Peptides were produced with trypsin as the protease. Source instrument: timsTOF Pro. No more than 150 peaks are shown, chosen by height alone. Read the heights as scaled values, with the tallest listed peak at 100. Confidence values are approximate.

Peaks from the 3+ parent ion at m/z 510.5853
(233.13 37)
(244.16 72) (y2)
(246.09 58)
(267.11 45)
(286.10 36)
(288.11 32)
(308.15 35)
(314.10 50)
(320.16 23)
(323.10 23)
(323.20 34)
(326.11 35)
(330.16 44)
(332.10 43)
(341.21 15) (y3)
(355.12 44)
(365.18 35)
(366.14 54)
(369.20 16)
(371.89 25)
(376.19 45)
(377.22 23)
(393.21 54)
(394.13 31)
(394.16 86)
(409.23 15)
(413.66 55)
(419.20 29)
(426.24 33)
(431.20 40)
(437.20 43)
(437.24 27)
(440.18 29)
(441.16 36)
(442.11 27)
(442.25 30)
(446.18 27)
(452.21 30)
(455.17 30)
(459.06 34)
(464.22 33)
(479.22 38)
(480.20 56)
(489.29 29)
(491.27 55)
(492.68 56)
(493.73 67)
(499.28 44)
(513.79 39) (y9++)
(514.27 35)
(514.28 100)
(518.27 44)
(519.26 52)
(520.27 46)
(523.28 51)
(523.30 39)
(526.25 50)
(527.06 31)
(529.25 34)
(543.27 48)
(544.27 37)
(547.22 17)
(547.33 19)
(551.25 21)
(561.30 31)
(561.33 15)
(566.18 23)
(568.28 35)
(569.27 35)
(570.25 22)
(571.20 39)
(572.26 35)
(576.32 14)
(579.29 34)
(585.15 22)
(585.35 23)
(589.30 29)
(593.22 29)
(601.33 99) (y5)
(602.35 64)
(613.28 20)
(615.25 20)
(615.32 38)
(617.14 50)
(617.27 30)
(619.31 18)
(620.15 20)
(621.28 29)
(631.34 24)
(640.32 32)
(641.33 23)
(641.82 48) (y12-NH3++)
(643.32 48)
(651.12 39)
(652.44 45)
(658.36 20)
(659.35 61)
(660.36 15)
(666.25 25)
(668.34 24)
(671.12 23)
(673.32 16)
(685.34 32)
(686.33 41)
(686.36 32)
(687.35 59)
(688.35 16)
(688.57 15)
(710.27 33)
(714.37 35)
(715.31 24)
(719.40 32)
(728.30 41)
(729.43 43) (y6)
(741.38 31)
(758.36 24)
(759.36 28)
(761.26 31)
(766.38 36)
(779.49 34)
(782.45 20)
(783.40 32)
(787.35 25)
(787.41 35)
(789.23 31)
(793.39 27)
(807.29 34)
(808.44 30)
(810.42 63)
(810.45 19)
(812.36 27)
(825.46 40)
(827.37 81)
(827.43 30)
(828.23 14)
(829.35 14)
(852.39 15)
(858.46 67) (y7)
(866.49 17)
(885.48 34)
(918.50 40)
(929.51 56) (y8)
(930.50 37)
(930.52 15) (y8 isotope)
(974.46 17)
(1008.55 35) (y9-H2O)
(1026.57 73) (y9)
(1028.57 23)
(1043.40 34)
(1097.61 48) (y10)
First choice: TESDAPAEKPYPPK (high)
Calculated mass: 1528.7409 Da; Precursor error: -4.5 ppm; Backbone bonds with an ion: 8 of 13; Measured neutral mass: 1528.734 Da